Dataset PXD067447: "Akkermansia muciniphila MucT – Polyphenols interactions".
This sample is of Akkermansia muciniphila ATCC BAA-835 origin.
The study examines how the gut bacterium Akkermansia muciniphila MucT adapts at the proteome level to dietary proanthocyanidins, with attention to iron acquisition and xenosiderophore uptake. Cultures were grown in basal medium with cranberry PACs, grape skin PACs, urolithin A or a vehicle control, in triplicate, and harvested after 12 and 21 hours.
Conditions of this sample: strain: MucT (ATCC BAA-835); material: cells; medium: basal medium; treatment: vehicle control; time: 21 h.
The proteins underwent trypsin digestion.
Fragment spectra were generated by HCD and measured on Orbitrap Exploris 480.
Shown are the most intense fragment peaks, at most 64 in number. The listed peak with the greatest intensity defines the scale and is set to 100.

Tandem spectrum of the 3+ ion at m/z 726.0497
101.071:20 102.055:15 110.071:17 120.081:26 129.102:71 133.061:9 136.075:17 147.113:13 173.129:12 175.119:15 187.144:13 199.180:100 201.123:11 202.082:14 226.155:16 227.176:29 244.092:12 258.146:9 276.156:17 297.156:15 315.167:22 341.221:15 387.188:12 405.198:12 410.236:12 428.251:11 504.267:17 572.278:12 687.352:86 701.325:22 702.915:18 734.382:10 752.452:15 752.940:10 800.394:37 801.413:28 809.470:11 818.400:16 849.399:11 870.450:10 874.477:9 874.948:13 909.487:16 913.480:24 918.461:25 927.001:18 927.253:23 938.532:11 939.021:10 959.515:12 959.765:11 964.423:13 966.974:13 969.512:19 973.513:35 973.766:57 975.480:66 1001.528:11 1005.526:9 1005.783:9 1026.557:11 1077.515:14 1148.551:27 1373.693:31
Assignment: LINSIFDPKALDDMVVEEK
Confidence: 99%
PTMs: none | Chemical formula: C97H158N22O32S | Theoretical neutral mass: 2175.1133 Da | Precursor error: +6.4 ppm | From protein: Type III restriction protein res subunit (Amuc_1522, B2ULF6) | Neutral mass: 2175.127 Da | Stretches of unproven order: F6-D7, P8-K9, M14-V15
Labelled peaks:
147.113: y1
276.156: y2
405.198: y3
504.267: y4
734.382: y6
849.399: y7
964.423: y8
1077.515: y9
1148.551: y10
1373.693: y12
687.352: y12^2
818.400: y14^2
874.948: y15^2
918.461: y16^2
975.480: y17^2
227.176: b2
341.221: b3
428.251: b4
129.102: y1-H2O
258.146: y2-H2O
387.188: y3-H2O
966.974: y17-NH3^2
410.236: b4-H2O
199.180: a2
173.129: SI-CO internal
201.123: SI internal
202.082: NS internal
226.155: PK internal
297.156: INS-H2O internal
315.167: INS internal
102.055: immonium E
120.081: immonium F